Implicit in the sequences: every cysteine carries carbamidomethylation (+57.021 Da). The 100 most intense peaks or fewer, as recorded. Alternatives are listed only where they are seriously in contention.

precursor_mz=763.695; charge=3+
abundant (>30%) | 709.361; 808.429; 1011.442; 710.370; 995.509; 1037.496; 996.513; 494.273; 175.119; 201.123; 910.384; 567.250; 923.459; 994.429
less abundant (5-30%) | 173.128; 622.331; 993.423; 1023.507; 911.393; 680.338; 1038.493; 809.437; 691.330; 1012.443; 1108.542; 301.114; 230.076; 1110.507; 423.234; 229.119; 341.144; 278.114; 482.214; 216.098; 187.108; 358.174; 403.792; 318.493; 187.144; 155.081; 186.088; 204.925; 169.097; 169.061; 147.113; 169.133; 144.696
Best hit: LSNDHLDDTVAANDVSQAFTR, probability 99%
PTMs: none
Share of listed intensity explained: 76%
Backbone bonds with an ion: 15 of 20
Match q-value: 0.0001
Protein match: FGGY carbohydrate kinase domain-containing protein (MMYC01_206919, A0A175VYD3)
Location: 243-263
Order not shown by the fragments: L1-S2, N3-H5, F19-T20
Peak assignments:
169.097  int VS-H2O
173.128  a(2)
175.119  y(1)
186.088  int AN
187.108  int VS
201.123  b(2)
216.098  int SQ
229.119  int LD
230.076  int ND
301.114  int AND
423.234  y(3)
494.273  y(4)
567.250  b(5)
622.331  y(5)
680.338  b(6)
709.361  y(6)
710.370  y(6) isotope
808.429  y(7)
809.437  y(7) isotope
910.384  b(8)
911.393  b(8) isotope
923.459  y(8)
993.423  b(9)-H2O
994.429  b(9)-H2O isotope
1011.442  b(9)
1012.443  b(9) isotope
1037.496  y(9)
1038.493  y(9) isotope
1108.542  y(10)
1110.507  b(10)

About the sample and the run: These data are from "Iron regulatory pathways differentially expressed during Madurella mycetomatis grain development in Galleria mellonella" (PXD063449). The specimen is from Madurella mycetomatis. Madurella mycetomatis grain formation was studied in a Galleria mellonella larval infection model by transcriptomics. Recorded for this sample: strain: MM55; material: mycelia; treatment: iron limitation; time: 7 days; medium: iron-deplete yeast nitrogen base with glucose and glutamine, pH 6.5; extract: SDS lysate, FASP tryptic digest. Enzyme: trypsin. MS instrument: Q Exactive | fragmentation: HCD.